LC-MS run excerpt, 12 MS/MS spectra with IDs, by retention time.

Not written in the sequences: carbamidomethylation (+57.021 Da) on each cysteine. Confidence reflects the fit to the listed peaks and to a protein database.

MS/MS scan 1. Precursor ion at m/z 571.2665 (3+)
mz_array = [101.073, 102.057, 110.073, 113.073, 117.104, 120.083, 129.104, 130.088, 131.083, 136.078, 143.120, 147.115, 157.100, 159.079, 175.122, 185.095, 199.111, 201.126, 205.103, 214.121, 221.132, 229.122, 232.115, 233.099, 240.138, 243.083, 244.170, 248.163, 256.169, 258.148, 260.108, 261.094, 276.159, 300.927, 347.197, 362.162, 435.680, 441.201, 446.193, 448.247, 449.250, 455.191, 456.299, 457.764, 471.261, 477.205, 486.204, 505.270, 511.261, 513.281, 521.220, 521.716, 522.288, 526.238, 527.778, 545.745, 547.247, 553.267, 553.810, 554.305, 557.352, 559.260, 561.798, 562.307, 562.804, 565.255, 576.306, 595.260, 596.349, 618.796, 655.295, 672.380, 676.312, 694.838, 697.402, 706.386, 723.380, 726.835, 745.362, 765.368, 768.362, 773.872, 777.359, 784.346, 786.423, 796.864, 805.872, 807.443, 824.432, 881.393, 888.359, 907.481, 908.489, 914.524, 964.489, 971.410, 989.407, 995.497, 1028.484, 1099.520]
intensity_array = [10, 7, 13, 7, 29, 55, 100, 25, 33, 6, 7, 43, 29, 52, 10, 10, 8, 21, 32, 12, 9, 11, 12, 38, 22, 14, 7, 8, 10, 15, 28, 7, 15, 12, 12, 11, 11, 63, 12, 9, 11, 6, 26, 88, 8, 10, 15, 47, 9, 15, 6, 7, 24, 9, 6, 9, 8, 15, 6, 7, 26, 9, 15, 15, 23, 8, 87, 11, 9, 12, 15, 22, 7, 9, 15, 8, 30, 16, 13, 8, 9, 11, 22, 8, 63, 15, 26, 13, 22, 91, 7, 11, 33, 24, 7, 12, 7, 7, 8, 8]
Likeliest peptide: TGTTDHAGM[+15.9949]TFAGTAEK
Confidence in the match: confident
Fragment assignments: y1 +K 147.115, y2 +E 276.159, y3 +A 347.197, y4 +T 448.247, y5 +G 505.270, y6 +A 576.306, y7 +F 723.380, y8 +T 824.432, y10 +GM[+15.9949] 1028.484, y11 +A 1099.520, y12^2 +H 618.796, y13^2 +D 676.312, y14^2 +T 726.835, y15^2 +T 777.359, y16^2 +G 805.872, b2 +TG 159.079, b9 888.359, b10 +T 989.407, y1-H2O 129.104, y1-NH3 130.088, y2-H2O 258.148, y10-CH4SO 964.489, y14-CH4SO^2 694.838, y15-CH4SO^2 745.362, y15-H2O^2 768.362, y16-CH4SO^2 773.872, y16-H2O^2 796.864, b8-H2O^2 362.162, b9-H2O^2 435.680, b10-H2O 971.410, b10-H2O^2 486.204, b12-H2O^2 595.260, a2 131.083, Imm-E 102.057, Imm-H 110.073, Imm-F 120.083

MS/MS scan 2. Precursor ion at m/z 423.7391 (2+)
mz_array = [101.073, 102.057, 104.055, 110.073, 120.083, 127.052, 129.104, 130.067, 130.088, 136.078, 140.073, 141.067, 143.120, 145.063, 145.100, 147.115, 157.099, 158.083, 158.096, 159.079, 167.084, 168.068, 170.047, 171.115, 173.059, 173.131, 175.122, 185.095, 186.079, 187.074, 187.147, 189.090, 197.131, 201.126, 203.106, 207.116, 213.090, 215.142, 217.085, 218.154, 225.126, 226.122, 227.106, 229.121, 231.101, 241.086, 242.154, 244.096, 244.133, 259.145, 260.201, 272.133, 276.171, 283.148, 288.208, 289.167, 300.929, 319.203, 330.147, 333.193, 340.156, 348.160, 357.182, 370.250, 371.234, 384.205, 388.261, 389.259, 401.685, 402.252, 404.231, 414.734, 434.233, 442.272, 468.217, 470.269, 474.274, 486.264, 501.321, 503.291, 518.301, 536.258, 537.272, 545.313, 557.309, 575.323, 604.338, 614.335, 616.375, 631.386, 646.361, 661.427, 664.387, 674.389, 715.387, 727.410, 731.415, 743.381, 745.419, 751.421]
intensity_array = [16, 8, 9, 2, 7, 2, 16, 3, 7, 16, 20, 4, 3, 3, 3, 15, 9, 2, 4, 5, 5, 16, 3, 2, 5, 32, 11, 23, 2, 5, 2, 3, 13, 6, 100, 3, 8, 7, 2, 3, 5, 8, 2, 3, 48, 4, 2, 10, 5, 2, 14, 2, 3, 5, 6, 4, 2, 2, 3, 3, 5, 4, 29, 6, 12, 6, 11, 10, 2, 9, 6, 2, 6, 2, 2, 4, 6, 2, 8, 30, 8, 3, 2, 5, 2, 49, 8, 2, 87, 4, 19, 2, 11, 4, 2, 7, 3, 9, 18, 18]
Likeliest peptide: TELDQLK
Confidence in the match: confident
Fragment assignments: y1 +K 147.115, y2 +L 260.201, y3 +Q 388.261, y4 +D 503.291, y5 +L 616.375, y6 +E 745.419, b2 +TE 231.101, y1-H2O 129.104, y1-NH3 130.088, y3-H2O 370.250, y3-NH3 371.234, y4-NH3 486.264, y6-H2O 727.410, b2-H2O 213.090, a2 203.106, precursor-H2O^2 414.734, int. LDQ 357.182, int. LDQL 470.269, Imm-Q 101.073, Imm-E 102.057

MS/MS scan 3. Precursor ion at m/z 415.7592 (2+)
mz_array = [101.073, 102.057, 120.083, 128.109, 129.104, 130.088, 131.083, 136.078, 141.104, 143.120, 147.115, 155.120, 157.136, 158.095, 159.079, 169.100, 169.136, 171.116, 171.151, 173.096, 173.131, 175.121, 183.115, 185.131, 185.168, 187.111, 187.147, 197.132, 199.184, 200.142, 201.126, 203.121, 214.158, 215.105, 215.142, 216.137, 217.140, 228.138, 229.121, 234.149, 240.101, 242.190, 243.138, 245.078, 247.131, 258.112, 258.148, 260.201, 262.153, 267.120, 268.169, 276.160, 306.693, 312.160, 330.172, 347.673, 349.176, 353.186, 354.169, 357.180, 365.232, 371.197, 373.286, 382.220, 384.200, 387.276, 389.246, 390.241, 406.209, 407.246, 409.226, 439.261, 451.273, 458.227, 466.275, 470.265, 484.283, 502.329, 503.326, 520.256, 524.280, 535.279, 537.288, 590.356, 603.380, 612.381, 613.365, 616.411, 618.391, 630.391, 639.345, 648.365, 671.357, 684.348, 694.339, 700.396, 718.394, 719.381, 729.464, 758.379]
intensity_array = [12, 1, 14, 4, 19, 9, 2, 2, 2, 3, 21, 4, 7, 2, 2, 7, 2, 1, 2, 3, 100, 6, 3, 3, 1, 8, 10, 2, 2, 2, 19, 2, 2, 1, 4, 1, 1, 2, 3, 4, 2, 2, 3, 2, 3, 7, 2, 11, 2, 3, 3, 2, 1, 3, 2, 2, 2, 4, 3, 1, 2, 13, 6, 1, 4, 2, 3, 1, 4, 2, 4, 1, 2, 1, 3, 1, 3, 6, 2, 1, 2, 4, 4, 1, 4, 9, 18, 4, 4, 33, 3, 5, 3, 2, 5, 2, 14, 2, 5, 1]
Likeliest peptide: TVQELIK
Confidence in the match: confident
Fragment assignments: y1 +K 147.115, y2 +I 260.201, y3 +L 373.286, y4 +E 502.329, y5 +Q 630.391, y6 +V 729.464, y6^2 365.232, b2 +TV 201.126, b4 +QE 458.227, y1-H2O 129.104, y1-NH3 130.088, y2-H2O 242.190, y5-H2O 612.381, y5-NH3 613.365, y5-H2O^2 306.693, b2-H2O 183.115, b3-NH3 312.160, a2 173.131, precursor-NH3^2 407.246, int. VQ-CO 200.142, int. EL-CO 215.142, int. VQ 228.138, int. QE-H2O 240.101, int. EL 243.138, int. QE 258.112, int. QEL-H2O 353.186, int. VQE 357.180, int. QEL 371.197, int. VQEL 470.265, int. QELI 484.283, Imm-Q 101.073, Imm-E 102.057

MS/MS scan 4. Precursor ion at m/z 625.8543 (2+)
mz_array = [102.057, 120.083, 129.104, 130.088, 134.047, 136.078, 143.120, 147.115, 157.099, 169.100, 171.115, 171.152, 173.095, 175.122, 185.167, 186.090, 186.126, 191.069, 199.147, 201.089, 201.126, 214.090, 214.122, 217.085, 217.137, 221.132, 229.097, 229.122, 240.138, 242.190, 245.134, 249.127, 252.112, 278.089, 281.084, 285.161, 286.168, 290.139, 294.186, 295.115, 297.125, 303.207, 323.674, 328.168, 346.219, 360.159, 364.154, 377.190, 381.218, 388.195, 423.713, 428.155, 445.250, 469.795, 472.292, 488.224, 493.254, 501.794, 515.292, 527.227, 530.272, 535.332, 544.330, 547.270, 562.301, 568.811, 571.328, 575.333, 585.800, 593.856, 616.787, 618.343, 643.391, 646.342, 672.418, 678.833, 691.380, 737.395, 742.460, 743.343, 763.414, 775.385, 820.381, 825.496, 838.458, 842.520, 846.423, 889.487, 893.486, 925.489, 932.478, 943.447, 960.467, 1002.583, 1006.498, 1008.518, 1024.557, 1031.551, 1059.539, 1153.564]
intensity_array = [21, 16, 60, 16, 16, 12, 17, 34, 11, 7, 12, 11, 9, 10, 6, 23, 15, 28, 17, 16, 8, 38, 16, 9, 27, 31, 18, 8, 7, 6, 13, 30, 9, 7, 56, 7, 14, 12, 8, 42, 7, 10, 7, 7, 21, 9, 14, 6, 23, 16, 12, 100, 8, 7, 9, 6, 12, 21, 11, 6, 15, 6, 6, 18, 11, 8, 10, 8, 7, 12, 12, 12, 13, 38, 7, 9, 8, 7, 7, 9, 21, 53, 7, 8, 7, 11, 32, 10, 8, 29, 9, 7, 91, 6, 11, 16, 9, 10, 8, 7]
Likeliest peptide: TFIM[+15.9949]VKPDGVK
Confidence in the match: fairly confident
Fragment assignments: y1 +K 147.115, y3 +GV 303.207, y5 +PD 515.292, y6 +K 643.391, y7 +V 742.460, y8 +M[+15.9949] 889.487, y8^2 445.250, y9 +I 1002.583, y9^2 501.794, y10^2 +F 575.333, b2 +TF 249.127, y1-H2O 129.104, y1-NH3 130.088, y8-CH4SO 825.496, y9-CH4SO^2 469.795, b6-CH4SO 672.418, a2 221.132, precursor-CH4SO^2 593.856, Imm-F 120.083
Looks chimeric with: NNVSFINSTTR/2 at m/z 626.83, with y1 175.122, b2 229.097, b3 328.168, y6 691.380, y7 838.458, y8 925.489, y9 1024.557

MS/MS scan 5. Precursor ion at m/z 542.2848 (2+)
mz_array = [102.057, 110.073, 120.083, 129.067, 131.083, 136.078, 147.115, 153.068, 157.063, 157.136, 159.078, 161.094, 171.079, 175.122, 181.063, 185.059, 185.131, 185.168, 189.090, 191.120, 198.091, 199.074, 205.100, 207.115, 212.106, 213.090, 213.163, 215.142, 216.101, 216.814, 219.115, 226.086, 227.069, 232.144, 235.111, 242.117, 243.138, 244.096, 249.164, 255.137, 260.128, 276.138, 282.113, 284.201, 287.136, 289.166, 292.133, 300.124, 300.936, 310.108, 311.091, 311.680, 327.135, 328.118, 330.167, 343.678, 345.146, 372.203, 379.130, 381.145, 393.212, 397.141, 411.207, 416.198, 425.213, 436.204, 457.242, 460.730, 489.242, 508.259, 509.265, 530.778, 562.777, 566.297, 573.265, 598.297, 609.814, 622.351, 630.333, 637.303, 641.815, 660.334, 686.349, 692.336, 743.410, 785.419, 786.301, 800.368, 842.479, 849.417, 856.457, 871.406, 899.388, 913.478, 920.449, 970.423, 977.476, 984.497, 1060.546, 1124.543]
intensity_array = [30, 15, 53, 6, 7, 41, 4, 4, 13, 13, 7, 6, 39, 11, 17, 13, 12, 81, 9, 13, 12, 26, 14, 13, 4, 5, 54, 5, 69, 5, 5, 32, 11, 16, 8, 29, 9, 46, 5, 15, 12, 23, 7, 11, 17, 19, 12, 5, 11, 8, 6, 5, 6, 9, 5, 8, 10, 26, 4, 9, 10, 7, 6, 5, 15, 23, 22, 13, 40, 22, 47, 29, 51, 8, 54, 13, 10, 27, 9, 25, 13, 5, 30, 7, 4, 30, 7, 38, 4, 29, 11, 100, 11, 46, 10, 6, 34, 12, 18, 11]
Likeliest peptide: VLAYEFEGR
Confidence in the match: confident
Fragment assignments: y1 +R 175.122, y2 +G 232.144, y4 +FE 508.259, y5 +E 637.303, y6 +Y 800.368, y7 +A 871.406, y7^2 436.204, y8 +L 984.497, b2 +VL 213.163, b3 +A 284.201, a2 185.168, Imm-E 102.057, Imm-F 120.083, Imm-Y 136.078
Looks chimeric with: NETSAFGAYLHM[+15.9949]GGR/3 at m/z 542.92, with b2 244.096, y3 289.166, b3 345.146, y5 573.265, y6 686.349, y7 849.417, y8 920.449, y9 977.476, y10 1124.543

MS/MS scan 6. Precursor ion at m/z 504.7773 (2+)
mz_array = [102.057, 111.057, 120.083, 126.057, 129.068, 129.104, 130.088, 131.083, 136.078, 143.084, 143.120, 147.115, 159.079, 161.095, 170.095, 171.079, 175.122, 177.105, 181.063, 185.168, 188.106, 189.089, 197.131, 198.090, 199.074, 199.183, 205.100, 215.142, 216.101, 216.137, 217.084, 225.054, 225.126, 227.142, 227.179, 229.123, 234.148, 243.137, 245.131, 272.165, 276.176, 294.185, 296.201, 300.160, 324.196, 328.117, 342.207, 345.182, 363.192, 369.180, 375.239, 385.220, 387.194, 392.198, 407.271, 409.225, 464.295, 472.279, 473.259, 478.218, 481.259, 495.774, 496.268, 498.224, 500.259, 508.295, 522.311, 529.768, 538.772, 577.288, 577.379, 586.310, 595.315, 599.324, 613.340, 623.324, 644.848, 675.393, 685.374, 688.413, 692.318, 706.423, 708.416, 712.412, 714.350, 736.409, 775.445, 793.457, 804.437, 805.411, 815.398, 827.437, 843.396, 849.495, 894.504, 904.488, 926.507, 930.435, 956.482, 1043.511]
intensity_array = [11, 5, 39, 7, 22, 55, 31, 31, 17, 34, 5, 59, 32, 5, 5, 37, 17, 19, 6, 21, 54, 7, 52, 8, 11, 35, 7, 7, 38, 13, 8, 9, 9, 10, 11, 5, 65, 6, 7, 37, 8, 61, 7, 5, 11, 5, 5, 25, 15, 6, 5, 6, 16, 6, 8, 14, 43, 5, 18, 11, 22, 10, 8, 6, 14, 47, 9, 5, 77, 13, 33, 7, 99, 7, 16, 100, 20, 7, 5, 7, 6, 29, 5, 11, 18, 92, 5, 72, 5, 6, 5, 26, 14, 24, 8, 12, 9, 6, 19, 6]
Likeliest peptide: NTSEIGIFK
Confidence in the match: confident
Fragment assignments: y1 +K 147.115, y2 +F 294.185, y3 +I 407.271, y4 +G 464.295, y5 +I 577.379, y6 +E 706.423, y7 +S 793.457, y8 +T 894.504, b2 +NT 216.101, y1-H2O 129.104, y1-NH3 130.088, y2-H2O 276.176, y6-H2O 688.413, y7-H2O 775.445, b2-H2O 198.090, b2-NH3 199.074, a2 188.106, precursor-H2O^2 495.774, precursor-NH3^2 496.268, int. EIG 300.160, int. SEIG 387.194, Imm-E 102.057, Imm-F 120.083
Looks chimeric with: SAIIDVYAR/2 at m/z 504.29, with b2 159.079, y1 175.122, b3 272.165, y3 409.225, y4 508.295, y5 623.324, y6 736.409, y7 849.495

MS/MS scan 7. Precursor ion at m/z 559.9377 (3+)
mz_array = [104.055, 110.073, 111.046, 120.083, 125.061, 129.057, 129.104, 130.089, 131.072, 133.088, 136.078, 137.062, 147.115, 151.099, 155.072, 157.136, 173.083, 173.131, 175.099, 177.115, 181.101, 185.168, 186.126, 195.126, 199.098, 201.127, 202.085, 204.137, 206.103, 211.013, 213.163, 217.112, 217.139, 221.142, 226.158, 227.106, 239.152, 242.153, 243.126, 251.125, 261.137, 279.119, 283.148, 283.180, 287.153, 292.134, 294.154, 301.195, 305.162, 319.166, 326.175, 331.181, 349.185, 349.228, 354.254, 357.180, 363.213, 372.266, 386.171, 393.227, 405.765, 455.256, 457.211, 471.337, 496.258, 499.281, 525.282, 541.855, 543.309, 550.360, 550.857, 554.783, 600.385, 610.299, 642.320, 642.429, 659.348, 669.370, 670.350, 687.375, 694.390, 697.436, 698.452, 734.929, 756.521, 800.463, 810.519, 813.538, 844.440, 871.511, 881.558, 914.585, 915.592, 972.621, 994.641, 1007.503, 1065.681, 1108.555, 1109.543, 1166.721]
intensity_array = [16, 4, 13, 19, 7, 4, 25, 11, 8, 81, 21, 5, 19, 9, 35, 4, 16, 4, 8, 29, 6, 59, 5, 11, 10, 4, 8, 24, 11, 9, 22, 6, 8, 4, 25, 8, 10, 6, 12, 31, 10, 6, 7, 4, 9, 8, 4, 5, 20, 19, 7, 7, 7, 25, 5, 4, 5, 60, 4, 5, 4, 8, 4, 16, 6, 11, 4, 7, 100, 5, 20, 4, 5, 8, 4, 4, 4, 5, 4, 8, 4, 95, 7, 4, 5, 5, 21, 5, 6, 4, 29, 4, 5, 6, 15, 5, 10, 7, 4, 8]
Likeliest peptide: MFYQTYFHGVAGEK
Confidence in the match: fairly confident
Fragment assignments: y1 +K 147.115, y7^2 349.185, y8 +F 844.440, y9 +Y 1007.503, y10 +T 1108.555, y10^2 554.783, b2 +MF 279.119, y1-H2O 129.104, y1-NH3 130.089, y11-NH3^2 610.299, a2 251.125, Imm-M 104.055, Imm-H 110.073, Imm-F 120.083, Imm-Y 136.078

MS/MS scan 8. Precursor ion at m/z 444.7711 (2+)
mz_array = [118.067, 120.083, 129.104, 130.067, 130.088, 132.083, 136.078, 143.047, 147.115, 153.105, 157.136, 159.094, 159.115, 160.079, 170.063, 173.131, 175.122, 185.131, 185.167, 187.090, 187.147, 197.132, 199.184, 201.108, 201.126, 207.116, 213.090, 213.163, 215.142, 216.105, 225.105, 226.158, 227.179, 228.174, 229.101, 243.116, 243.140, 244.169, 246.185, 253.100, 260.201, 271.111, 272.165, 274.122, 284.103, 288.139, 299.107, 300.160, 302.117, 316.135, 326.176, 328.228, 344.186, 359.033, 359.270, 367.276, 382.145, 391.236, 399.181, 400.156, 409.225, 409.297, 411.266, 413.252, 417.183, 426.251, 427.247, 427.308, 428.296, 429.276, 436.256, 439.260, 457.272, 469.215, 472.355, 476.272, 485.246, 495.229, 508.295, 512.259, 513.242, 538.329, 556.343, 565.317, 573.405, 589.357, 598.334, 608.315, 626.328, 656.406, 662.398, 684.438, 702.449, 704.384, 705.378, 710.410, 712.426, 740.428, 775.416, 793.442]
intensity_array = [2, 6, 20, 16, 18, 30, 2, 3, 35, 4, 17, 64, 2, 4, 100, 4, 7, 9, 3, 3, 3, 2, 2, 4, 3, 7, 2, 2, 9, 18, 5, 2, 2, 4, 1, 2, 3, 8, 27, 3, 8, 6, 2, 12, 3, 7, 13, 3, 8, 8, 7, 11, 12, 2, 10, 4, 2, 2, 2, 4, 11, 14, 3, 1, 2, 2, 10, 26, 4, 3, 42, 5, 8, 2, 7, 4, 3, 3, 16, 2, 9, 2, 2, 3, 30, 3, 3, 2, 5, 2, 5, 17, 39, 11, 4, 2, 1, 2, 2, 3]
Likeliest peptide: WETLIVK
Confidence in the match: confident
Fragment assignments: y1 +K 147.115, y2 +V 246.185, y3 +I 359.270, y4 +L 472.355, y5 +T 573.405, y6 +E 702.449, b2 +WE 316.135, b3 +T 417.183, y1-H2O 129.104, y1-NH3 130.088, y2-H2O 228.174, y6-H2O 684.438, b4-H2O 512.259, a2 288.139, precursor-NH3^2 436.256, int. ETL-H2O 326.176, int. TLI 328.228, int. ETL 344.186, int. ETLI 457.272, Imm-W 159.094

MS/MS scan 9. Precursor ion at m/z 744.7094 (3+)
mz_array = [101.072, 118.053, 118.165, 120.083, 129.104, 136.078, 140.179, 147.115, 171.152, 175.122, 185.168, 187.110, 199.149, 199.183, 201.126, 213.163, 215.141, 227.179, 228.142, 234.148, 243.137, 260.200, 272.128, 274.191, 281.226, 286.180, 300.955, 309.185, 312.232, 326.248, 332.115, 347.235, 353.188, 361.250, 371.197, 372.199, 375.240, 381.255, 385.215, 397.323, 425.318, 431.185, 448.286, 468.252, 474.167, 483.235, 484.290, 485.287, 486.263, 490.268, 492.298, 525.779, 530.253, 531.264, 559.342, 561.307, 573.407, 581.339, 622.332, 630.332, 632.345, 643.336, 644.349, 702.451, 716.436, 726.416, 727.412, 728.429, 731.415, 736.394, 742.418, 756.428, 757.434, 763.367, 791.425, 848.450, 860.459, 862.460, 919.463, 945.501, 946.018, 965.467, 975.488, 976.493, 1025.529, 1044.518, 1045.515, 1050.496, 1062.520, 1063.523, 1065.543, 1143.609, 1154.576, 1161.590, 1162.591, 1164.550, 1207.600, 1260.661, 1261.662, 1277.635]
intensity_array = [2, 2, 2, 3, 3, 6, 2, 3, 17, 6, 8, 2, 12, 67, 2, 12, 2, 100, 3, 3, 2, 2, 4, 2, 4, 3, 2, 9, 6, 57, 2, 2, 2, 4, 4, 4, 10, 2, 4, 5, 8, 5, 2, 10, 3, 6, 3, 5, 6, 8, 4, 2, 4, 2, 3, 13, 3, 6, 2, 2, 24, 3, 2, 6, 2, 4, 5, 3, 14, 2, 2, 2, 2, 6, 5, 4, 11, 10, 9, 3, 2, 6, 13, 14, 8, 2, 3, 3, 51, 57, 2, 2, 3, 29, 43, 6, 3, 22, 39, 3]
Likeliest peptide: IAHGLPM[+15.9949]GGDLEYADEVTLSK
Confidence in the match: fairly confident
Fragment assignments: y1 +K 147.115, y2 +S 234.148, y3 +L 347.235, y4 +T 448.286, y7 +DEV 791.425, y8 +A 862.460, y9 +Y 1025.529, y10 +E 1154.576, b5 492.298, b7 +PM[+15.9949] 736.394, b10 +GGD 965.467, b10^2 483.235, b12 +LE 1207.600, y1-H2O 129.104, Imm-Y 136.078
Looks chimeric with: IIVVSDEVAADTVR/2 at m/z 743.92, with y1 175.122, b2 227.179, y2 274.191, b3 326.248, y3 375.240, b4 425.318, y4 490.268, y5 561.307, y6 632.345, y7 731.415, b7 756.428, y8 860.459, y9 975.488, y10 1062.520, y11 1161.590, y12 1260.661

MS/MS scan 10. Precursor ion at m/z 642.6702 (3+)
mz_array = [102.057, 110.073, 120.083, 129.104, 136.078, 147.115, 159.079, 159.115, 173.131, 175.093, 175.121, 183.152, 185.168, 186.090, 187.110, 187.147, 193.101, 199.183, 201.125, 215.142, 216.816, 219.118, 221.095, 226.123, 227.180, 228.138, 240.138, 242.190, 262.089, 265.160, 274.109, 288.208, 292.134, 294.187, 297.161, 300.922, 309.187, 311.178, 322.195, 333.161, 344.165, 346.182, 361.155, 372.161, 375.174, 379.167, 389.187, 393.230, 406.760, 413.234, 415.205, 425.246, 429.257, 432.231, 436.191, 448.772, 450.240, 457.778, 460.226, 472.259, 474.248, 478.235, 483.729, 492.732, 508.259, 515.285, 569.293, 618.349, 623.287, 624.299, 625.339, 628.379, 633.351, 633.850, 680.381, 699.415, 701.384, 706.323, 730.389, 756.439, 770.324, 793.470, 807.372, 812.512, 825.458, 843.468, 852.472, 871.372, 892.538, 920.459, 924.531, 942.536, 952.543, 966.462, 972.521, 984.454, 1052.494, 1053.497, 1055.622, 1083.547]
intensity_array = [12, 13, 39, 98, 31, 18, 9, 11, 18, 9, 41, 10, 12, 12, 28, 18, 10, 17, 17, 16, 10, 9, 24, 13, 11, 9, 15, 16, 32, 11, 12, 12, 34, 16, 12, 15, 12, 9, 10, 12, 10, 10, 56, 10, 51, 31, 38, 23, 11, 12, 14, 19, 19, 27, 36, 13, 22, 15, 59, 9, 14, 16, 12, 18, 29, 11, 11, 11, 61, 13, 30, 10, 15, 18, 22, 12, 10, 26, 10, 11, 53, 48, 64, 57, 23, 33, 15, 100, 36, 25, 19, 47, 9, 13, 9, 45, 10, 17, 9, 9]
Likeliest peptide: LKDGTLAGSVLTM[+15.9949]DDAFR
Confidence in the match: confident
Fragment assignments: y1 +R 175.121, y2 +F 322.195, y3 +A 393.230, y4 +D 508.259, y5 +D 623.287, y6 +M[+15.9949] 770.324, y7 +T 871.372, y7^2 436.191, y8 +L 984.454, y8^2 492.732, b2 +LK 242.190, b5 +DGT 515.285, b6 +L 628.379, b7 +A 699.415, b8 +G 756.439, b9 +S 843.468, b10 +V 942.536, b11 +L 1055.622, y6-CH4SO 706.323, y7-CH4SO 807.372, y8-CH4SO 920.459, y8-H2O^2 483.729, b9-H2O 825.458, b9-H2O^2 413.234, b10-H2O 924.531, int. DGT 274.109, Imm-F 120.083

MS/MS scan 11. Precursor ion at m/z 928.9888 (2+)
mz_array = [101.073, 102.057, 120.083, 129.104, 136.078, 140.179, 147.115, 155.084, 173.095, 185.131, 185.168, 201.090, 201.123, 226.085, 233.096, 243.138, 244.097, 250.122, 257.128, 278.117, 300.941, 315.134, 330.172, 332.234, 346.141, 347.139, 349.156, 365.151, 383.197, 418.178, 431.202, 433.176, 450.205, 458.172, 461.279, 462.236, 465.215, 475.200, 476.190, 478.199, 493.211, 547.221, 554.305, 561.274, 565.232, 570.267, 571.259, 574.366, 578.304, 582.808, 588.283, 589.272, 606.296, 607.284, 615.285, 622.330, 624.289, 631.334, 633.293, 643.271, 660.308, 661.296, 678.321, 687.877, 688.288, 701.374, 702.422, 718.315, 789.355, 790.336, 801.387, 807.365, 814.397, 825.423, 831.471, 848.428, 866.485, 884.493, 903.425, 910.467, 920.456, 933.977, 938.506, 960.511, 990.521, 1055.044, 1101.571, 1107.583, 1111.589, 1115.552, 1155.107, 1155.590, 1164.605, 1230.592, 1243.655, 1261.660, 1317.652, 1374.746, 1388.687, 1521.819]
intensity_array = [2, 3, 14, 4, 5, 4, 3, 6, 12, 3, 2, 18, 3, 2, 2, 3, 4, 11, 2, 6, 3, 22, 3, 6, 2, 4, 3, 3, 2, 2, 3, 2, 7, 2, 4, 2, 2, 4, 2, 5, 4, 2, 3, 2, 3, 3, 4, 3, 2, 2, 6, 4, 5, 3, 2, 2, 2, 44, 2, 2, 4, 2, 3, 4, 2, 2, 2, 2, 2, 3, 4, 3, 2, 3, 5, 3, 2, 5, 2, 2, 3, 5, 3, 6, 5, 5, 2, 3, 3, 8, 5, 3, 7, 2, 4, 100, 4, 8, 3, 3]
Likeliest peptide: VLQQASEYLSYLTEGR
Confidence in the match: fairly confident
Fragment assignments: y4 462.236, y7 +SYL 825.423, y8 +L 938.506, y9 +Y 1101.571, y11 +SE 1317.652, y12 +A 1388.687, y14-NH3^2 814.397, a2 185.168, Imm-Q 101.073, Imm-E 102.057, Imm-Y 136.078

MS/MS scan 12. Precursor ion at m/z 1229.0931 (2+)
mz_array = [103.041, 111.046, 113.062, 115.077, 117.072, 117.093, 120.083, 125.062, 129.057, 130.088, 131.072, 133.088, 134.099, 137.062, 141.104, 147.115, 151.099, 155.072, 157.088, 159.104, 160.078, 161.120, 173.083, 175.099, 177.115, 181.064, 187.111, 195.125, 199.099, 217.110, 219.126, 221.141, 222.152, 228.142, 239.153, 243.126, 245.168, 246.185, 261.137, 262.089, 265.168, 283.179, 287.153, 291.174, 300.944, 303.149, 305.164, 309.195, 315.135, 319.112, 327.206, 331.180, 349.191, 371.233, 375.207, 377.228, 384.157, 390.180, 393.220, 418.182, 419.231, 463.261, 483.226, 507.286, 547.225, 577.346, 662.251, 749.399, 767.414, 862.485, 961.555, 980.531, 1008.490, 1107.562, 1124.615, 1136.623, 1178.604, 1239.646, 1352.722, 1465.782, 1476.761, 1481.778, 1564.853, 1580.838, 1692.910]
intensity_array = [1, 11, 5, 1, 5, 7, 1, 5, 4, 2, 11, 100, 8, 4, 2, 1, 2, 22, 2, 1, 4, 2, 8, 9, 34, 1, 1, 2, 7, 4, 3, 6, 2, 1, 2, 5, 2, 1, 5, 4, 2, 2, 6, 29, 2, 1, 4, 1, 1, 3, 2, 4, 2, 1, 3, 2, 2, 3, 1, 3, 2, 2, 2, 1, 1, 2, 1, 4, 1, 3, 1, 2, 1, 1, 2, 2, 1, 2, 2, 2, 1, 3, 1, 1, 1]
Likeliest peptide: NM[+15.9949]GVEDNTVELDYVLGDTVMVK
Confidence in the match: fairly confident
Fragment assignments: y1 +K 147.115, y2 +V 246.185, y3 +M 377.228, y5 +TV 577.346, y7 +GD 749.399, y8 +L 862.485, y9 +V 961.555, y10 +Y 1124.615, y11 +D 1239.646, y12 +L 1352.722, y13 +E 1481.778, y14 +V 1580.838, b2 +NM[+15.9949] 262.089, b3 +G 319.112, b4 +V 418.182, b5 +E 547.225, b6 +D 662.251, y1-NH3 130.088, b5-CH4SO 483.226

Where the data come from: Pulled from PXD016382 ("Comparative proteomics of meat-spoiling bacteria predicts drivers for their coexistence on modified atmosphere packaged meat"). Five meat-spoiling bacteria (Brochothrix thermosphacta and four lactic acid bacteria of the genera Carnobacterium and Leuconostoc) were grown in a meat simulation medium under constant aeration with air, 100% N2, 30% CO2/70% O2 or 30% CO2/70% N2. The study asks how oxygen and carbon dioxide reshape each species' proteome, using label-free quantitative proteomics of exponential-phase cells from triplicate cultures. Experimental condition: material: bacterial cells; medium: meat simulation medium; time: exponential growth phase. Enzyme: trypsin. Measured on Q Exactive HF-X (HCD).